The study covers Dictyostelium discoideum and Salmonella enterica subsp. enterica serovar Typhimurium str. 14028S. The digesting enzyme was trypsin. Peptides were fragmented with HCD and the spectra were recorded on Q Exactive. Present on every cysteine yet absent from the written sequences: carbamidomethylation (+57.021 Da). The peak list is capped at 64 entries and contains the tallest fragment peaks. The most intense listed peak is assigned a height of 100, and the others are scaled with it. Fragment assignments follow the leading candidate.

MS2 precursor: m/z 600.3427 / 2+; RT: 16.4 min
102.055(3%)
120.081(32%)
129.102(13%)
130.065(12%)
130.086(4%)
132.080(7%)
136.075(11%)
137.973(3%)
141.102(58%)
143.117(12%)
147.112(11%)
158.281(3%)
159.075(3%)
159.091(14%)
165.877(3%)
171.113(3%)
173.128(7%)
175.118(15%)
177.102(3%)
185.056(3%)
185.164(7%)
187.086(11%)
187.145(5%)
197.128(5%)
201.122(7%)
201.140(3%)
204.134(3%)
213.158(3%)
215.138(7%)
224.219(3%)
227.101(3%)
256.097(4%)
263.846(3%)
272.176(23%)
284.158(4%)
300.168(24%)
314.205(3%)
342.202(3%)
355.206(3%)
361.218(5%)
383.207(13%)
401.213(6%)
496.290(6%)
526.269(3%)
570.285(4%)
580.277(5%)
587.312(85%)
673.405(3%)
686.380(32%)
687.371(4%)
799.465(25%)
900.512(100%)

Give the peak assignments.
175.118 -> y_1, 361.218 -> y_3, 587.312 -> y_5, 686.380 -> y_6, 799.465 -> y_7, 900.512 -> y_8, 300.168 -> b_2, 401.213 -> b_3, 570.285 -> y_5-NH3, 383.207 -> b_3-H2O, 496.290 -> b_4-H2O, 272.176 -> a_2, 185.164 -> internal-LV-CO, 187.145 -> internal-TL-CO, 197.128 -> internal-VP, 213.158 -> internal-LV, 215.138 -> internal-TL, 227.101 -> internal-PE, 314.205 -> internal-TLV, 102.055 -> imm. E, 159.091 -> imm. W

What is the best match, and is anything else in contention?
IWTLVPESVR (prob. 99%)

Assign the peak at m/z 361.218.
m/z 361.218 is identified as y_3, representing the last 3 residues (SVR), charge 1+.

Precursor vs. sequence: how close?
Referenced to the computed m/z of 600.3428, the error is -0.1 ppm.